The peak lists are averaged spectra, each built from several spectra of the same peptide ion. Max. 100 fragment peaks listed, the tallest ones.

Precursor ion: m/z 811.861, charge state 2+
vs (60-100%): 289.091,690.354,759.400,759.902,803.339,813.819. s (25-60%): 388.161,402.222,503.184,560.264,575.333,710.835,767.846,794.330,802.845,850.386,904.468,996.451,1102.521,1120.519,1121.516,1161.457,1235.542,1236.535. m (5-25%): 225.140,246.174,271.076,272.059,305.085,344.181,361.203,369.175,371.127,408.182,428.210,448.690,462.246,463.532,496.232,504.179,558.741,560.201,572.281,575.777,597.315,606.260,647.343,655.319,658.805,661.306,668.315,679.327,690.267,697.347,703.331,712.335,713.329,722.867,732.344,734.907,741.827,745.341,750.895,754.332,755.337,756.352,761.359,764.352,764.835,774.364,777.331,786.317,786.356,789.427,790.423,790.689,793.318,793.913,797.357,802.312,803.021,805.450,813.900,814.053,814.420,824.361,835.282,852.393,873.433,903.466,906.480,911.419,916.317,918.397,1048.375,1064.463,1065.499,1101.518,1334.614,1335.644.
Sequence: C[+57.0215]QVDGC[+57.0215]NVDLTDVK
Match confidence: very strong
Modified residues: carbamidomethylation on C1 and carbamidomethylation on C6
Theoretical neutral mass: 1621.7076 Da
Matched intensity: 40%
Backbone bonds with an ion: 11 of 13
Order taken from the database: C1-Q2, V13-K14
Ions assigned:
y2 +VK: 246.174
y3 +D: 361.203
y4 +T: 462.246
y5 +L: 575.333
y6 +D: 690.354
y7 +V: 789.427
y8 +N: 903.466
y10 +GC[+57.0215]: 1120.519
y11 +D: 1235.542
y12 +V: 1334.614
b2 +C[+57.0215]Q: 289.091
b3 +V: 388.161
b4 +D: 503.184
b5 +G: 560.201
b9: 1048.375
b10 +L: 1161.457
y3-NH3: 344.181
y10-H2O: 1102.521
y12-H2O 2+: 658.805
b2-H2O: 271.076
b2-NH3: 272.059
b3-NH3: 371.127
b8-NH3: 916.317
parent-H2O 2+: 802.845
parent-NH3 2+: 803.339
b4 isotope: 504.179
y10 isotope: 1121.516
y11 isotope: 1236.535

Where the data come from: The biological source of the sample is Zea mays. Fragmented using CID.